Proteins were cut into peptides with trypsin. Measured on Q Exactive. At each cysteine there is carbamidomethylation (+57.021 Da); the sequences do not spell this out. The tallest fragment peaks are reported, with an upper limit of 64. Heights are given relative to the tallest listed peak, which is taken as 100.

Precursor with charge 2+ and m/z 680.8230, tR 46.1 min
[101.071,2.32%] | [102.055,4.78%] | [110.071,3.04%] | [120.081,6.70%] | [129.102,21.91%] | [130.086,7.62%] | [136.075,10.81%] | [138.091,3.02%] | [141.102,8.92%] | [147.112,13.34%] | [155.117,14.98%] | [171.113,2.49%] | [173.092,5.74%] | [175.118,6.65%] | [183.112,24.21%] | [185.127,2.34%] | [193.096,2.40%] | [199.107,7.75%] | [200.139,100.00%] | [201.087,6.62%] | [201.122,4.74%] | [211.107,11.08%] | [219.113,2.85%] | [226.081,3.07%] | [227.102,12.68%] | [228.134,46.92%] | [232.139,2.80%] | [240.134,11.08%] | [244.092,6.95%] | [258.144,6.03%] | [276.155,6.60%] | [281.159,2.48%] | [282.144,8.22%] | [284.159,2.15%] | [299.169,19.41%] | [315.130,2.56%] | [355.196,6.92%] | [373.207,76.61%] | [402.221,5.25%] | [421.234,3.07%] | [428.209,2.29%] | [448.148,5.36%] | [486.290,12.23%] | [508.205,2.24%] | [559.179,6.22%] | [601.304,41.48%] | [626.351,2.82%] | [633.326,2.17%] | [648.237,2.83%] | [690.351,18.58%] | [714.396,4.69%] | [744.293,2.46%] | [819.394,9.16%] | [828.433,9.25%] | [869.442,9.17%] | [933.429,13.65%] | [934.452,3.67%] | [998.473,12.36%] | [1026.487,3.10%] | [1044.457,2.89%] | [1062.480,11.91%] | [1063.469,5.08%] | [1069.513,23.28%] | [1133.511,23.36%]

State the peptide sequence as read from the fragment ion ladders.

The precursor ion at m/z 680.8230 carries charge 2+, so its neutral mass is 1359.631 Da.

y series read C-terminus first; origin at water plus a proton (19.018):
y1 147.112: +128.094 = K
y2 276.155: +129.043 = E
y3 373.207: +97.052 = P
y4 486.290: +113.083 = L/I
y5 633.326: +147.036 = M(+15.99)
y6 690.351: +57.025 = G
y7 819.394: +129.043 = E
y8 933.429: +114.035 = N
y9 1062.480: +129.051 = E
y10 1133.511: +71.031 = A
Gap from the last y ion to MH+: 227.13 = perhaps A + R, or L/I + N, or Q + V (order unknown)

b series, reading in from the N-terminus, initial value a proton (1.007):
b2 228.134: +227.127 = perhaps A + R, or L/I + N, or Q + V (order unknown)
b3 299.169: +71.035 = A
b4 428.209: +129.040 = E

Putting the steps together: (227.127 Da)AENEGM[Oxidation]LPEK. This is not a full sequence. Each L may be isoleucine.

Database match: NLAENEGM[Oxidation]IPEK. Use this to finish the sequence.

NL weighs 227.127, for the gap of 227.127.
Calculated mass 1359.634 Da; observed 1359.631 Da.

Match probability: 0.99
Explained peaks: 102.055 -> Imm-E, 129.102 -> y1-H2O+, 130.086 -> y1-NH3+, 147.112 -> y1+, 173.092 -> internal-AE-CO, 185.127 -> internal-LA, 199.107 -> internal-PE-CO, 200.139 -> a2+, 201.087 -> internal-AE, 211.107 -> b2-NH3+, 226.081 -> internal-EN-H2O, 227.102 -> internal-PE, 228.134 -> b2+, 244.092 -> internal-EN, 258.144 -> y2-H2O+, 276.155 -> y2+, 281.159 -> b3-H2O+, 282.144 -> b3-NH3+, 299.169 -> b3+, 315.130 -> internal-AEN, 355.196 -> y3-H2O+, 373.207 -> y3+, 428.209 -> b4+, 448.148 -> internal-NEGM[Oxidation], 486.290 -> y4+, 626.351 -> y6-CH4SO+, 633.326 -> y5+, 690.351 -> y6+, 819.394 -> y7+, 933.429 -> y8+, 998.473 -> y9-CH4SO+, 1044.457 -> y9-H2O+, 1062.480 -> y9+, 1069.513 -> y10-CH4SO+, 1133.511 -> y10+